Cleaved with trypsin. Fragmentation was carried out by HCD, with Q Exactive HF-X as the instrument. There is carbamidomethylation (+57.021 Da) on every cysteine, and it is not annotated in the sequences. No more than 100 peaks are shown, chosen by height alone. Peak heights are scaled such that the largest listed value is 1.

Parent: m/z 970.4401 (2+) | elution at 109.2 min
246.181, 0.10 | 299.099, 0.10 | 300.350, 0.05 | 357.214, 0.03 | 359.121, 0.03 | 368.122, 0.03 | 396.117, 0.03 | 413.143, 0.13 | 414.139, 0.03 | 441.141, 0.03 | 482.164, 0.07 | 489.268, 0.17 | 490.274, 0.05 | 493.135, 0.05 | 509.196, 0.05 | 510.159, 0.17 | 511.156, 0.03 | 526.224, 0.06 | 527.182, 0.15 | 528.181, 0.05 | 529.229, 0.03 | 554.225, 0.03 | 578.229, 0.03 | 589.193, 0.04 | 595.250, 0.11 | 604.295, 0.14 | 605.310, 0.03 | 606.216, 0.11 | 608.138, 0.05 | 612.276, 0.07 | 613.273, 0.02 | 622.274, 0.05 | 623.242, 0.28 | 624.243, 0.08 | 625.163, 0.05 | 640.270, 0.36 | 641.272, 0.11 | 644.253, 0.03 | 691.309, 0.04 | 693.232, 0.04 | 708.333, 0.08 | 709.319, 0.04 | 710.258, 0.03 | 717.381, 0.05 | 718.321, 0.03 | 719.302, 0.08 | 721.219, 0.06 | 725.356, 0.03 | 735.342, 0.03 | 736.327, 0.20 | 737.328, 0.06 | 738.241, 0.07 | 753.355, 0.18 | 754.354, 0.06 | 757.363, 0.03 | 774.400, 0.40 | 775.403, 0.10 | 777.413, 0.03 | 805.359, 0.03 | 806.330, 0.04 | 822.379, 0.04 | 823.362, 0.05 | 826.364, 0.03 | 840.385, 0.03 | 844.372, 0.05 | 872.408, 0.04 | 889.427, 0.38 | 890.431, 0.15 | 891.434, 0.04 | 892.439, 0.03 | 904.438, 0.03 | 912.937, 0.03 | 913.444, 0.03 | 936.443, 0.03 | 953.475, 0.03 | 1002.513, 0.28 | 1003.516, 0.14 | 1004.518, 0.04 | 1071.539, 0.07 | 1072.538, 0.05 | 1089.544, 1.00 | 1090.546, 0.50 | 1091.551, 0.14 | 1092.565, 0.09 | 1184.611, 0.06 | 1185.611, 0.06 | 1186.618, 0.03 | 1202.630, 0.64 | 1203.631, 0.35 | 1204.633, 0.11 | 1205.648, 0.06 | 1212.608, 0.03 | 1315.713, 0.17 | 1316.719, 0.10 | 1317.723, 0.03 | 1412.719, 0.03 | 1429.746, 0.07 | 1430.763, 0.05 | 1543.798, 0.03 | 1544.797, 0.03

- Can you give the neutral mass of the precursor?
  From (m/z − 1.00728) × 2 we get 1938.866 Da.

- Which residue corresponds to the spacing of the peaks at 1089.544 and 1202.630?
  The peaks are 113.086 apart, matching leucine or isoleucine (L/I) with residue mass 113.084.

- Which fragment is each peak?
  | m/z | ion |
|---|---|
| 246.181 | y2 |
| 299.099 | b3-H3PO4 |
| 357.214 | y3-H2O |
| 359.121 | DNE internal |
| 413.143 | b4-H3PO4 |
| 489.268 | y4 |
| 490.274 | y4 iso1 |
| 527.182 | b5-H3PO4 |
| 528.181 | b5-H3PO4 iso1 |
| 604.295 | y5 |
| 608.138 | b5-NH3 |
| 625.163 | b5 |
| 640.270 | b6-H3PO4 |
| 641.272 | b6-H3PO4 iso1 |
| 717.381 | y6 |
| 721.219 | b6-NH3 |
| 738.241 | b6 |
| 753.355 | b7-H3PO4 |
| 754.354 | b7-H3PO4 iso1 |
| 774.400 | y7 |
| 775.403 | y7 iso1 |
| 840.385 | b8-H3PO4 |
| 872.408 | y8-NH3 |
| 889.427 | y8 |
| 890.431 | y8 iso1 |
| 891.434 | y8 iso2 |
| 892.439 | y8 iso3 |
| 953.475 | b9-H3PO4 |
| 1002.513 | y9 |
| 1003.516 | y9 iso1 |
| 1004.518 | y9 iso2 |
| 1071.539 | y10-H2O |
| 1072.538 | y10-H2O iso1 |
| 1089.544 | y10 |
| 1090.546 | y10 iso1 |
| 1091.551 | y10 iso2 |
| 1184.611 | y11-H2O |
| 1185.611 | y11-H2O iso1 |
| 1186.618 | y11-H2O iso2 |
| 1202.630 | y11 |
| 1203.631 | y11 iso1 |
| 1204.633 | y11 iso2 |
| 1315.713 | y12 |
| 1316.719 | y12 iso1 |
| 1317.723 | y12 iso2 |
| 1412.719 | y13-NH3 |
| 1429.746 | y13 |
| 1543.798 | y14 |
| 1544.797 | y14 iso1 |

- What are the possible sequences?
  #1 NS(+79.97)DNNLLSLDGLDNEVK (high, 99%)